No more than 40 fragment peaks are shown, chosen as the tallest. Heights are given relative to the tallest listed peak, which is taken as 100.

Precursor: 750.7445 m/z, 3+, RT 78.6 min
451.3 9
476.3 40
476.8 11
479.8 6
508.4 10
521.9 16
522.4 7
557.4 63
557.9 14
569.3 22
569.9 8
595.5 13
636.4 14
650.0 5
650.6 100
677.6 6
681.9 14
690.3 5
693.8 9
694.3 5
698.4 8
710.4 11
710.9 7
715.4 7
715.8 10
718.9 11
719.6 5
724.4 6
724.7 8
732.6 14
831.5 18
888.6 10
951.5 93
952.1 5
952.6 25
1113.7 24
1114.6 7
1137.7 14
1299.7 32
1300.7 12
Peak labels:
451.3: y1
508.4: y2
595.5: y3
951.5: y6
476.3: y6^2
1137.7: y7
569.3: y7^2
681.9: y10^2
710.4: y11^2
831.5: b5
888.6: b6
521.9: b8^2
1113.7: b9
557.4: b9^2
1299.7: b10
650.6: b10^2
1114.6: b9 13C
1300.7: b10 13C
Best candidate: (tmtpro)-VLDAQGPGAWPVC(cam)SGK(tmtpro)
Estimated probability: 0.90
Modifications: a TMTpro tag on the N-terminus, carbamidomethylation on C13 and a TMTpro tag on K16 | Cleavages seen: 8 of 15 | From protein: Putative secreted protein (KY5_7364, A0A291QLE7) | Species: Streptomyces formicae | Measured neutral mass: 2249.212 Da | Residues the ladder does not order: V1-Q5, P7-G8, P11-C13

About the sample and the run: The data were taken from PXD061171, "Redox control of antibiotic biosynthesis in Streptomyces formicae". Organism(s): Streptomyces formicae. Sample conditions: material: whole-cell biomass; medium: SFM agar; time: 5 days growth. Digestion of the proteins employed trypsin. How were the spectra acquired? On Orbitrap Eclipse, using CID. Fragment tolerance: 0.5 m/z.